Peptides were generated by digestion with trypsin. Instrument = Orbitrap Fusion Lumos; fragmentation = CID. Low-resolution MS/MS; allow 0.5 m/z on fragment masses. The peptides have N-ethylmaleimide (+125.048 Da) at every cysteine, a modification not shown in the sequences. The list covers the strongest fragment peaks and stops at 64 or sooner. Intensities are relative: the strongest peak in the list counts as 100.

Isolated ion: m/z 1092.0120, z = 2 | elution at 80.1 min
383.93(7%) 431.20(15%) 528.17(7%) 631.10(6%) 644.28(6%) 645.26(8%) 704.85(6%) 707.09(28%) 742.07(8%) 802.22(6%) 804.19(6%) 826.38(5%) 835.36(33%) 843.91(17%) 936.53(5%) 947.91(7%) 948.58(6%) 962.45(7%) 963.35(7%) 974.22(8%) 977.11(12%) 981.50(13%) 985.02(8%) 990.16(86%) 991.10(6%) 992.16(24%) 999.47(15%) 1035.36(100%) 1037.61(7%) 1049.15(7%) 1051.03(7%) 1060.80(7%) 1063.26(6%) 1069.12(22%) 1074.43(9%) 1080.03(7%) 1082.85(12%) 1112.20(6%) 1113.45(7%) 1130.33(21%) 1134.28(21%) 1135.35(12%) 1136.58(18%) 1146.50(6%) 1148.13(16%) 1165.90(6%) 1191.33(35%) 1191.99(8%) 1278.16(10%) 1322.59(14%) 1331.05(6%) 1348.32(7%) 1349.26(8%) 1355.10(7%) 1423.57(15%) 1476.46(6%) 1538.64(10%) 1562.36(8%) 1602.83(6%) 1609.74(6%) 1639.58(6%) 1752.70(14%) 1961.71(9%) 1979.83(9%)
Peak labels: y3 at 431.20; y5 at 707.09; y6 at 835.36; y7 at 948.58; y8 at 1035.36; y9 at 1134.28; y10 at 1191.33; y11 at 1322.59; y12 at 1423.57; y13 at 1538.64; y14 at 1609.74; y17^2 at 999.47; y18^2 at 1063.26; b6 at 645.26; b9 at 992.16; b10 at 1049.15; b11 at 1148.13; b13 at 1348.32; b14 at 1476.46; b15 at 1639.58; b16 at 1752.70; y17-H2O at 1979.83; y17-H2O^2 at 990.16; b7-H2O at 742.07; b8-NH3 at 843.91; b9-H2O at 974.22; b11-H2O at 1130.33; p-H2O^2 at 1082.85; y9 isotope at 1135.35
Candidates:
  GQQEMADTMGVSLQYIQQR, 99%
Modified residues: none
Formula: C90H147N27O32S2
Precursor error: -2.4 ppm
Matched intensity: 67%
Cleavages seen: 14 of 18
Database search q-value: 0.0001
Neutral mass: 2182.009 Da
Order taken from the database: Q3-M5, Q17-R19